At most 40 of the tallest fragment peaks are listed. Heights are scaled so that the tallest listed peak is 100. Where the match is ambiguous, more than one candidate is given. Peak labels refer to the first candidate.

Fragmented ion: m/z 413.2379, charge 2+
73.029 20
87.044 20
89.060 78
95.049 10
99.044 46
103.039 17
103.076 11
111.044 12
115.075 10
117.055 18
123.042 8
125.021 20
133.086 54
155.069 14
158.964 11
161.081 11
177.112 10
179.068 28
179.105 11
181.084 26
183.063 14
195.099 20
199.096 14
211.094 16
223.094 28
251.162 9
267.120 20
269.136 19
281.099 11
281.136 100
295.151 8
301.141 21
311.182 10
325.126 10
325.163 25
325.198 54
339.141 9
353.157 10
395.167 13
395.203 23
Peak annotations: -
Top candidate: unassigned

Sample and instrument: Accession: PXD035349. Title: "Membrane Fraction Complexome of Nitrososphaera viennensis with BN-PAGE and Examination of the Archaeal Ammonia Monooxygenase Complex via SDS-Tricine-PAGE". Sample organism: Nitrososphaera viennensis EN76. Experimental condition: strain: EN76; material: membrane fraction; medium: freshwater medium with ammonium chloride and pyruvate; setting: continuous bioreactor culture; extract: n-dodecyl-beta-D-maltoside solubilised membrane proteins, gel bands. Proteins were proteolysed with trypsin. Instrument of acquisition: Q Exactive HF. Multiply charged fragments may be listed at their singly charged m/z, since the data were charge-deconvoluted.